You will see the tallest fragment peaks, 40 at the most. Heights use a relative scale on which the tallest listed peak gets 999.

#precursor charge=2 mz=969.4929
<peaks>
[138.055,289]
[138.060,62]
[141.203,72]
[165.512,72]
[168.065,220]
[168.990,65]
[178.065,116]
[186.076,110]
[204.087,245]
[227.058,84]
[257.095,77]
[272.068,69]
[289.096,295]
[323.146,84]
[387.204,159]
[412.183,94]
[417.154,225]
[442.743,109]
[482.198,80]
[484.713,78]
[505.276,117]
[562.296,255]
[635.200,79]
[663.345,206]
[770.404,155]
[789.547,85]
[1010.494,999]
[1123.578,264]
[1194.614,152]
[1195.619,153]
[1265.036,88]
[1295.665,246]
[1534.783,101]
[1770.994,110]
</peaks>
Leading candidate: LLC(cam)QQTALPSYTGPNFK
Probability: 99%
Other contenders: n/a
Mods: carbamidomethylation on C3; Elemental formula: C87H136N22O26S; Precursor mass error: -0.2 ppm; Explained intensity: 55%; Bond coverage: 8 of 16; From protein: Chromosome 1 open reading frame 50 (cunh1orf50, E6ZGA2); Location: 169-185; Organism: Dicentrarchus labrax
Identified fragments:
- y9, 1010.494
- C(cam)Q internal, 289.096
- y10, 1123.578
- y5, 562.296
- y12, 1295.665
- C(cam)QQ internal, 417.154
- y6, 663.345
- b3, 387.204
- y11 iso1, 1195.619
- y11, 1194.614
- y4, 505.276

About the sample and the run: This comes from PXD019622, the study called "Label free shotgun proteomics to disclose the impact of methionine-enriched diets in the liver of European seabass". The analysed material came from Dicentrarchus labrax. Sample conditions: material: liver; time: 85 days of feeding. Cleavage enzyme: trypsin. Instrument: Q Exactive.